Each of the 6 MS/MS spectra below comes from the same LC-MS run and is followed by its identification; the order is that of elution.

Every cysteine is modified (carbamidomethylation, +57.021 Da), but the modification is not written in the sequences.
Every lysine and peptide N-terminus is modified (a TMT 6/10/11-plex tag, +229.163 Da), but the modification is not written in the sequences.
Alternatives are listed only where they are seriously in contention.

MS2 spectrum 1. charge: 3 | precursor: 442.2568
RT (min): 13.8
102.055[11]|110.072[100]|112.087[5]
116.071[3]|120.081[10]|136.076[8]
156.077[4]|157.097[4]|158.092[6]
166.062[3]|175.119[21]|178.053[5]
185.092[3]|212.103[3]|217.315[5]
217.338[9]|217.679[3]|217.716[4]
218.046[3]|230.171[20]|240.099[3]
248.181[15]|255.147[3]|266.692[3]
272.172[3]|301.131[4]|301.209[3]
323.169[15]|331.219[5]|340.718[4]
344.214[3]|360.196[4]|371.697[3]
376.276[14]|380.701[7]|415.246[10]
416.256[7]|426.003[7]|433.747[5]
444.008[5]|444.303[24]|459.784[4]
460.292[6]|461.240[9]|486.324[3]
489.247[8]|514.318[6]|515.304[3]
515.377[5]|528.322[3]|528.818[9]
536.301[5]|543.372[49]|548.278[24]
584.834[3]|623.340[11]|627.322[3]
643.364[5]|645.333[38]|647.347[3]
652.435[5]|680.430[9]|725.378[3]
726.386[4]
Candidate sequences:
  TLVHPSTGQR	99%
Mass error: +1.8 ppm; Source protein: Epiplakin 1 (Eppk1, A0A8I6AHY5); Precursor neutral mass: 1323.749 Da; Order not fixed by the main ion series: S6-T7, G8-Q9
Labelled peaks:
102.055[11] [?]|110.072[100] [H immonium]|112.087[5] [R-NH3 immonium]
116.071[3] [?]|120.081[10] [?]|136.076[8] [?]
156.077[4] [?]|157.097[4] [internal-PS-CO]|158.092[6] [y1-NH3]
166.062[3] [?]|175.119[21] [y1]|178.053[5] [?]
185.092[3] [internal-PS]|212.103[3] [?]|217.315[5] [?]
217.338[9] [?]|217.679[3] [?]|217.716[4] [?]
218.046[3] [?]|230.171[20] [intact tag]|240.099[3] [?]
248.181[15] [?]|255.147[3] [?]|266.692[3] [?]
272.172[3] [?]|301.131[4] [?]|301.209[3] [?]
323.169[15] [y6^2+]|331.219[5] [b1]|340.718[4] [b4^2+]
344.214[3] [?]|360.196[4] [y3]|371.697[3] [?]
376.276[14] [?]|380.701[7] [?]|415.246[10] [?]
416.256[7] [?]|426.003[7] [?]|433.747[5] [?]
444.008[5] [?]|444.303[24] [b2]|459.784[4] [?]
460.292[6] [?]|461.240[9] [?]|486.324[3] [?]
489.247[8] [?]|514.318[6] [?]|515.304[3] [?]
515.377[5] [a3]|528.322[3] [?]|528.818[9] [?]
536.301[5] [?]|543.372[49] [b3]|548.278[24] [y5]
584.834[3] [?]|623.340[11] [?]|627.322[3] [y6-H2O]
643.364[5] [?]|645.333[38] [y6]|647.347[3] [?]
652.435[5] [a4]|680.430[9] [b4]|725.378[3] [?]
726.386[4] [?]

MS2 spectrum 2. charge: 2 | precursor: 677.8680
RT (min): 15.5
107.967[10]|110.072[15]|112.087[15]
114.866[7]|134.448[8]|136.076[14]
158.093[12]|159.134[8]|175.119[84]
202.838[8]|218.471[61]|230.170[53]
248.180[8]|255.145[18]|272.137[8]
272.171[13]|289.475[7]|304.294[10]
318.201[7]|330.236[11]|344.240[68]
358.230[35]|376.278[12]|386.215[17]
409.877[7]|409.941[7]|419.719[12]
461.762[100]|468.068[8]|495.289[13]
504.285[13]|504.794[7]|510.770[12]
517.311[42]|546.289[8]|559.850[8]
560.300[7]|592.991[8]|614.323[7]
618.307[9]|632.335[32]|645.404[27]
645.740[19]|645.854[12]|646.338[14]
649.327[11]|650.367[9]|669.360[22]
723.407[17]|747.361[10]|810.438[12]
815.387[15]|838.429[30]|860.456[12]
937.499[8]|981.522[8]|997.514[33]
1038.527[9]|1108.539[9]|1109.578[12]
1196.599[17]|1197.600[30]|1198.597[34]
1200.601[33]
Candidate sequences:
  QHLDDVTAAR	99%
Mass error: +0.8 ppm; Precursor neutral mass: 1353.721 Da; Order not fixed by the main ion series: none
Labelled peaks:
107.967[10] [?]|110.072[15] [H immonium]|112.087[15] [R-NH3 immonium]
114.866[7] [?]|134.448[8] [?]|136.076[14] [?]
158.093[12] [y1-NH3]|159.134[8] [?]|175.119[84] [y1]
202.838[8] [?]|218.471[61] [?]|230.170[53] [intact tag]
248.180[8] [?]|255.145[18] [?]|272.137[8] [?]
272.171[13] [?]|289.475[7] [?]|304.294[10] [?]
318.201[7] [?]|330.236[11] [a1]|344.240[68] [?]
358.230[35] [b1]|376.278[12] [?]|386.215[17] [?]
409.877[7] [?]|409.941[7] [?]|419.719[12] [b5^2+]
461.762[100] [?]|468.068[8] [?]|495.289[13] [b2]
504.285[13] [?]|504.794[7] [?]|510.770[12] [b7-H2O^2+]
517.311[42] [y5]|546.289[8] [b8-H2O^2+]|559.850[8] [?]
560.300[7] [?]|592.991[8] [?]|614.323[7] [y6-H2O]
618.307[9] [?]|632.335[32] [y6]|645.404[27] [?]
645.740[19] [?]|645.854[12] [?]|646.338[14] [?]
649.327[11] [?]|650.367[9] [?]|669.360[22] [precursor-NH3^2+]
723.407[17] [b4]|747.361[10] [y7]|810.438[12] [a5]
815.387[15] [?]|838.429[30] [b5]|860.456[12] [y8]
937.499[8] [b6]|981.522[8] [?]|997.514[33] [y9]
1038.527[9] [b7]|1108.539[9] [?]|1109.578[12] [b8]
1196.599[17] [?]|1197.600[30] [?]|1198.597[34] [?]
1200.601[33] [?]

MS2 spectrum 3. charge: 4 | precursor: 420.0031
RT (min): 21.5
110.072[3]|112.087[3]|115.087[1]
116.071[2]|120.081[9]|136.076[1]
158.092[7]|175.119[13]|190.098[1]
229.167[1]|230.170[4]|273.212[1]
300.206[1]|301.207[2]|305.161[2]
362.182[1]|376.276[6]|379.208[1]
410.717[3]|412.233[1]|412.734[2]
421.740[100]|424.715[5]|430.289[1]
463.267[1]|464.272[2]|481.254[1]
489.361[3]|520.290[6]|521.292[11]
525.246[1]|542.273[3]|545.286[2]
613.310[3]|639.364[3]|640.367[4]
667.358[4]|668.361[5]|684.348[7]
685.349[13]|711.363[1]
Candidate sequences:
  THNEHLAGVLK	90%
Mass error: +3.4 ppm; Source protein: Transcription initiation factor IIE subunit beta (Gtf2e2, D3ZCP9); Precursor neutral mass: 1675.983 Da; Order not fixed by the main ion series: T1-E4, A7-G8
Labelled peaks:
110.072[3] [H immonium]|112.087[3] [?]|115.087[1] [?]
116.071[2] [?]|120.081[9] [?]|136.076[1] [?]
158.092[7] [?]|175.119[13] [?]|190.098[1] [?]
229.167[1] [?]|230.170[4] [intact tag]|273.212[1] [?]
300.206[1] [?]|301.207[2] [?]|305.161[2] [?]
362.182[1] [?]|376.276[6] [y1]|379.208[1] [?]
410.717[3] [?]|412.233[1] [?]|412.734[2] [?]
421.740[100] [?]|424.715[5] [b5^2+]|430.289[1] [?]
463.267[1] [?]|464.272[2] [?]|481.254[1] [b6^2+]
489.361[3] [y2]|520.290[6] [?]|521.292[11] [?]
525.246[1] [?]|542.273[3] [?]|545.286[2] [b8^2+]
613.310[3] [?]|639.364[3] [?]|640.367[4] [?]
667.358[4] [?]|668.361[5] [?]|684.348[7] [?]
685.349[13] [?]|711.363[1] [b4]

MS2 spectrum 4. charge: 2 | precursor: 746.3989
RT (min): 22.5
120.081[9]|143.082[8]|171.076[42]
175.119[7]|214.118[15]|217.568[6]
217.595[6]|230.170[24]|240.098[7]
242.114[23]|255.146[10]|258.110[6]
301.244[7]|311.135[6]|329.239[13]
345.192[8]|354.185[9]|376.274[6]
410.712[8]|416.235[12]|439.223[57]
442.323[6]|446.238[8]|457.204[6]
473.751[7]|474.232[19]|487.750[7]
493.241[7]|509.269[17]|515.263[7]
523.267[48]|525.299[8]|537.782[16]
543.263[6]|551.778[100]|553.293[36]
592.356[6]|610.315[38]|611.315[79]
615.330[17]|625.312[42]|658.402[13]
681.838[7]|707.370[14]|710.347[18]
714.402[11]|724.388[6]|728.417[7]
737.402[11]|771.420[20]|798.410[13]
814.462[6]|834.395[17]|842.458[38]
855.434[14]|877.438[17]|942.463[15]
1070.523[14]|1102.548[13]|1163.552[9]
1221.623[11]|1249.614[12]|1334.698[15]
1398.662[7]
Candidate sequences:
  VLTDTGTESSPR	90%
Mass error: +3.6 ppm; Source protein: Exosome complex component RRP46 (Exosc5, B2RZ47); Precursor neutral mass: 1490.783 Da; Order not fixed by the main ion series: T3-D4, T5-E8, S9-P11
Labelled peaks:
120.081[9] [?]|143.082[8] [?]|171.076[42] [?]
175.119[7] [y1]|214.118[15] [?]|217.568[6] [?]
217.595[6] [?]|230.170[24] [intact tag]|240.098[7] [?]
242.114[23] [?]|255.146[10] [y2-NH3]|258.110[6] [?]
301.244[7] [a1]|311.135[6] [?]|329.239[13] [b1]
345.192[8] [?]|354.185[9] [?]|376.274[6] [?]
410.712[8] [?]|416.235[12] [?]|439.223[57] [?]
442.323[6] [b2]|446.238[8] [y4]|457.204[6] [?]
473.751[7] [?]|474.232[19] [?]|487.750[7] [?]
493.241[7] [?]|509.269[17] [?]|515.263[7] [?]
523.267[48] [?]|525.299[8] [?]|537.782[16] [?]
543.263[6] [?]|551.778[100] [?]|553.293[36] [?]
592.356[6] [?]|610.315[38] [?]|611.315[79] [?]
615.330[17] [?]|625.312[42] [?]|658.402[13] [b4]
681.838[7] [?]|707.370[14] [?]|710.347[18] [?]
714.402[11] [?]|724.388[6] [?]|728.417[7] [?]
737.402[11] [?]|771.420[20] [?]|798.410[13] [?]
814.462[6] [?]|834.395[17] [y8]|842.458[38] [?]
855.434[14] [?]|877.438[17] [?]|942.463[15] [?]
1070.523[14] [?]|1102.548[13] [?]|1163.552[9] [y11]
1221.623[11] [?]|1249.614[12] [?]|1334.698[15] [?]
1398.662[7] [?]

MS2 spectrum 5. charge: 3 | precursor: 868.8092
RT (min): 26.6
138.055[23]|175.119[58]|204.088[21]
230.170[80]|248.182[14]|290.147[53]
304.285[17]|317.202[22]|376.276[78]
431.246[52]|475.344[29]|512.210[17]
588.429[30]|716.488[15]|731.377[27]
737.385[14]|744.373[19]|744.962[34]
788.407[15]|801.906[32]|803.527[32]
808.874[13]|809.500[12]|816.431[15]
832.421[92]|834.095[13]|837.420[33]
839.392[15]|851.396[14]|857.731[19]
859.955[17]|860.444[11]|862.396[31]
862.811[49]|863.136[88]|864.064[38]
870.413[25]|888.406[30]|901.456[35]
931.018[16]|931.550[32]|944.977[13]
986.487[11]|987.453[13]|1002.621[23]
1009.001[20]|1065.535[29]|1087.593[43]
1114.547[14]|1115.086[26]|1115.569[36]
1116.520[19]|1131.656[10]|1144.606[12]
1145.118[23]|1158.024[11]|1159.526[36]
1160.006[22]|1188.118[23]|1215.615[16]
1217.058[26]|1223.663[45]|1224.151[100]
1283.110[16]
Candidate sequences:
  SNPSENEEKEAQSQLVK	99%
Mass error: +1.8 ppm; Source protein: DnaJ homolog subfamily C member 3 (Dnajc3, Q9R0T3); Precursor neutral mass: 2603.406 Da; Order not fixed by the main ion series: P3-E5, N6-E7
Labelled peaks:
138.055[23] [?]|175.119[58] [?]|204.088[21] [?]
230.170[80] [intact tag]|248.182[14] [?]|290.147[53] [?]
304.285[17] [?]|317.202[22] [b1]|376.276[78] [y1]
431.246[52] [b2]|475.344[29] [y2]|512.210[17] [?]
588.429[30] [y3]|716.488[15] [y4]|731.377[27] [?]
737.385[14] [b9^2+]|744.373[19] [b5]|744.962[34] [y9^2+]
788.407[15] [?]|801.906[32] [b10^2+]|803.527[32] [y5]
808.874[13] [?]|809.500[12] [?]|816.431[15] [?]
832.421[92] [?]|834.095[13] [?]|837.420[33] [b11^2+]
839.392[15] [?]|851.396[14] [?]|857.731[19] [?]
859.955[17] [?]|860.444[11] [?]|862.396[31] [?]
862.811[49] [precursor-H2O^3+]|863.136[88] [precursor-NH3^3+]|864.064[38] [?]
870.413[25] [?]|888.406[30] [?]|901.456[35] [b12^2+]
931.018[16] [y12^2+]|931.550[32] [?]|944.977[13] [b13^2+]
986.487[11] [?]|987.453[13] [b7]|1002.621[23] [y7]
1009.001[20] [b14^2+]|1065.535[29] [b15^2+]|1087.593[43] [y15^2+]
1114.547[14] [?]|1115.086[26] [b16^2+]|1115.569[36] [?]
1116.520[19] [b8]|1131.656[10] [y8]|1144.606[12] [y16^2+]
1145.118[23] [?]|1158.024[11] [?]|1159.526[36] [?]
1160.006[22] [?]|1188.118[23] [?]|1215.615[16] [?]
1217.058[26] [?]|1223.663[45] [?]|1224.151[100] [?]
1283.110[16] [?]

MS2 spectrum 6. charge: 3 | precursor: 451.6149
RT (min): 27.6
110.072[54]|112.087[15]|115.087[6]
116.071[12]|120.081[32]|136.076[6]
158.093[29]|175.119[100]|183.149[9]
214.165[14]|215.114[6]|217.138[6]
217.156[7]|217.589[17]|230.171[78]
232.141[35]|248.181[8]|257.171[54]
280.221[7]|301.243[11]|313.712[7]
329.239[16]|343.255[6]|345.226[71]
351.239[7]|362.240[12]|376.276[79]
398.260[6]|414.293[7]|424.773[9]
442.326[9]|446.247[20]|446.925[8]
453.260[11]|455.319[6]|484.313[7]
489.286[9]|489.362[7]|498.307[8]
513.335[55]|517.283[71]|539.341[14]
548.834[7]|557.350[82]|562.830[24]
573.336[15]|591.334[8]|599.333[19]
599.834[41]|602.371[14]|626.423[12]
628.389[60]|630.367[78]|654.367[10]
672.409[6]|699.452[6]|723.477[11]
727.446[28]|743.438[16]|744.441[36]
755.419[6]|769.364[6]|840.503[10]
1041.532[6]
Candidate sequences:
  SEALPLHK	98%
Mass error: -0.0 ppm; Precursor neutral mass: 1351.823 Da; Order not fixed by the main ion series: S1-E2
Labelled peaks:
110.072[54] [H immonium]|112.087[15] [?]|115.087[6] [?]
116.071[12] [?]|120.081[32] [?]|136.076[6] [?]
158.093[29] [?]|175.119[100] [?]|183.149[9] [?]
214.165[14] [?]|215.114[6] [?]|217.138[6] [?]
217.156[7] [?]|217.589[17] [?]|230.171[78] [intact tag]
232.141[35] [?]|248.181[8] [?]|257.171[54] [y2^2+]
280.221[7] [?]|301.243[11] [?]|313.712[7] [y3^2+]
329.239[16] [?]|343.255[6] [?]|345.226[71] [?]
351.239[7] [?]|362.240[12] [y4^2+]|376.276[79] [y1]
398.260[6] [?]|414.293[7] [?]|424.773[9] [?]
442.326[9] [?]|446.247[20] [b2]|446.925[8] [?]
453.260[11] [?]|455.319[6] [?]|484.313[7] [?]
489.286[9] [b7^2+]|489.362[7] [?]|498.307[8] [?]
513.335[55] [y2]|517.283[71] [b3]|539.341[14] [?]
548.834[7] [?]|557.350[82] [?]|562.830[24] [?]
573.336[15] [?]|591.334[8] [?]|599.333[19] [?]
599.834[41] [?]|602.371[14] [a4]|626.423[12] [y3]
628.389[60] [?]|630.367[78] [b4]|654.367[10] [?]
672.409[6] [?]|699.452[6] [?]|723.477[11] [y4]
727.446[28] [?]|743.438[16] [?]|744.441[36] [?]
755.419[6] [?]|769.364[6] [?]|840.503[10] [b6]
1041.532[6] [?]

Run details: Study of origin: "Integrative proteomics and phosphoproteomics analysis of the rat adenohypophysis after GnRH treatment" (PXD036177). The sample under study is from Rattus norvegicus. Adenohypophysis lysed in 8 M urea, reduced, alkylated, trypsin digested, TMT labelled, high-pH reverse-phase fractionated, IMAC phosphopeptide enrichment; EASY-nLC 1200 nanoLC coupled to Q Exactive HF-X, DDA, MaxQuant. The sample: material: adenohypophysis; multiplexed conditions: negative control and GnRH (gonadorelin) treated. Cleaved with trypsin. Spectra were acquired by HCD fragmentation.